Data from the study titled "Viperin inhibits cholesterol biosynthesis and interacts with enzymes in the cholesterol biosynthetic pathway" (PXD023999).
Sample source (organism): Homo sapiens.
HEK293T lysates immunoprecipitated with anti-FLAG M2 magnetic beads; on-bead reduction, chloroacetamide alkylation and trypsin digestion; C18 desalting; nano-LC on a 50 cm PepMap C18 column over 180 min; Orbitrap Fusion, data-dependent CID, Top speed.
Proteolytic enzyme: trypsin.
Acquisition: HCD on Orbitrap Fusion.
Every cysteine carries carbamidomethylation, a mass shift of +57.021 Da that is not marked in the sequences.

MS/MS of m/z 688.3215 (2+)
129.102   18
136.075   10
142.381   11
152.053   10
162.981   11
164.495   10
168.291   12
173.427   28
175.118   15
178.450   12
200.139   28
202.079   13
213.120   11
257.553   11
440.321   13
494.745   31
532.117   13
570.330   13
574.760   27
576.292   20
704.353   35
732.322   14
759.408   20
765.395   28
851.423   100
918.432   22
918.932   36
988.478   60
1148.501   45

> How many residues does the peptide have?
The peptide has 11 residues.

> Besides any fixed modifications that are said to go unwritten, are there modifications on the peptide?
None.

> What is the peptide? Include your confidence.
NLCHFQALGCR
Conf.: 0.99

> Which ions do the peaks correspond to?
175.118 [y1] | 576.292 [y5] | 704.353 [y6] | 851.423 [y7] | 988.478 [y8] | 494.745 [y8^2] | 1148.501 [y9] | 574.760 [y9^2] | 200.139 [a2]

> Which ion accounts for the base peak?
The m/z 851.423 peak is y7, meaning the last 7 residues (FQALGCR), charge 1+.

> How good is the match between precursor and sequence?
Calc. m/z 688.3215, error 0.0 ppm.

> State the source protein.
Pyrroline-5-carboxylate reductase 3 (PYCR3, Q53H96), residues 47 to 57.